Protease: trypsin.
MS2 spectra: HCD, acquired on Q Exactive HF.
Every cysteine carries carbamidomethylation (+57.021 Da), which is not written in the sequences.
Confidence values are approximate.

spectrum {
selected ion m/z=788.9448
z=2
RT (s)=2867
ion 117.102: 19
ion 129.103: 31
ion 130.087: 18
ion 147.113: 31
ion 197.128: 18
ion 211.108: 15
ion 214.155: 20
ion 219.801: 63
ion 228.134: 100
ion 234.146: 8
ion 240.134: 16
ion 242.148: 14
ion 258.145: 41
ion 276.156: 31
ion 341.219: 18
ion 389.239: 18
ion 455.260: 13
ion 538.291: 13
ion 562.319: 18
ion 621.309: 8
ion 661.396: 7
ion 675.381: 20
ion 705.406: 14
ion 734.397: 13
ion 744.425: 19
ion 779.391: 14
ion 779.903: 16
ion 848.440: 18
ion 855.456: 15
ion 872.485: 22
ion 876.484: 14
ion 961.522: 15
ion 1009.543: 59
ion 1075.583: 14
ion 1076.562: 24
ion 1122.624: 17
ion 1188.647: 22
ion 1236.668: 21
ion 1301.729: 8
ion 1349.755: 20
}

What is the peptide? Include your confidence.
#1 VQLNIHQNQLIEK | almost certain, 99%

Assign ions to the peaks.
{"y1-H2O": 129.103, "y1-NH3": 130.087, "y1": 147.113, "b2-NH3": 211.108, "internal QL-CO": 214.155, "b2": 228.134, "internal QL": 242.148, "y2-H2O": 258.145, "y2": 276.156, "b3": 341.219, "y3": 389.239, "b4": 455.260, "b9^2": 538.291, "y11^2": 675.381, "b6": 705.406, "y6": 744.425, "y7-NH3": 855.456, "y7": 872.485, "y8": 1009.543, "y9": 1122.624, "b10": 1188.647, "y10": 1236.668, "b11": 1301.729, "y11": 1349.755}

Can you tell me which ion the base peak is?
m/z 228.134 is identified as b2, representing the first 2 residues (VQ), charge 1+.

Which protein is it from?
Uncharacterized protein, isoform L (Dmel\CG1674, H9XVM9), residues 454 to 466; it is shared, with other genes numbering 2.

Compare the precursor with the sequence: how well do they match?
Theoretical m/z = 788.9439, thus error = +1.1 ppm.

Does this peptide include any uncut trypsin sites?
The peptide contains none.